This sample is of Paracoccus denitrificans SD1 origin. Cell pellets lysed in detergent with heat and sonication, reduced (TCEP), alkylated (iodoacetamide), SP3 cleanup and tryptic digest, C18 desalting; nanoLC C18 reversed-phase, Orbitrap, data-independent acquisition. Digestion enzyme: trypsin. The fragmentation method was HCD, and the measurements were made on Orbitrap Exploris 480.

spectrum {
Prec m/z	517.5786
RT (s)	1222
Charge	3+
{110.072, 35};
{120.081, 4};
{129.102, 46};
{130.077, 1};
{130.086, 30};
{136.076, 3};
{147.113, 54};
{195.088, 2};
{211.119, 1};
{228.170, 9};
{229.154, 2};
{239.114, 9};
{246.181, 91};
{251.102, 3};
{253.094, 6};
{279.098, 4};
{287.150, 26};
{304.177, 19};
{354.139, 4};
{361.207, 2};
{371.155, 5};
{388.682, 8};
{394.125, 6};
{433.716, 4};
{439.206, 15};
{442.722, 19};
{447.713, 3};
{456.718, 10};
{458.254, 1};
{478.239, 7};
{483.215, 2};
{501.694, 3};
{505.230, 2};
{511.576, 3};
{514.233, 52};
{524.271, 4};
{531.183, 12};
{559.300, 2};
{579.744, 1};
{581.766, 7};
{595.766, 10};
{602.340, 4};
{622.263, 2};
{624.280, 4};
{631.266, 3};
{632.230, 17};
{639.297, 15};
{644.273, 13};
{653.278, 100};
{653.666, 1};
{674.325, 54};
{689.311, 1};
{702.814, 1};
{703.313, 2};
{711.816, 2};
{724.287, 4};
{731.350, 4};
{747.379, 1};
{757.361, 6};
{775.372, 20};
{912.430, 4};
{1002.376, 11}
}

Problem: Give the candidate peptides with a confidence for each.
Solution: FRPGTDTHDYDVK - 99%

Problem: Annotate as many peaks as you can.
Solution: 110.072 = immonium H, 120.081 = immonium F, 129.102 = y1-H2O, 130.086 = y1-NH3, 136.076 = immonium Y, 147.113 = y1, 211.119 = internal TH-CO, 228.170 = y2-H2O, 229.154 = y2-NH3, 239.114 = internal TH, 246.181 = y2, 251.102 = internal DY-CO, 253.094 = internal HD, 279.098 = internal DY, 287.150 = b2-NH3, 304.177 = b2, 354.139 = internal DTH, 361.207 = y3, 371.155 = internal PGTD, 388.682 = y6++, 394.125 = internal DYD, 439.206 = y7++, 447.713 = b8-H2O++, 456.718 = b8++, 458.254 = b4, 505.230 = b9-H2O++, 511.576 = precursor-H2O+++, 514.233 = b9++, 524.271 = y4, 531.183 = internal HDYD, 559.300 = b5, 595.766 = b10++, 624.280 = y11++, 639.297 = y5, 644.273 = b11-H2O++, 653.278 = b11++, 674.325 = b6, 702.814 = b12++, 747.379 = a7, 757.361 = b7-H2O, 775.372 = b7, 912.430 = b8

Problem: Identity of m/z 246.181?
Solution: The signal at m/z 246.181 corresponds to y2, namely the last 2 residues (VK), charge 1+.

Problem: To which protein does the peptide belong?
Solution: Translation initiation factor IF-3 (infC, A0A533IBQ6), residues 102 to 114.

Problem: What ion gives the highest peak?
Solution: mz=653.278; ion=b11++; description=the first 11 residues (FRPGTDTHDYD), charge 2+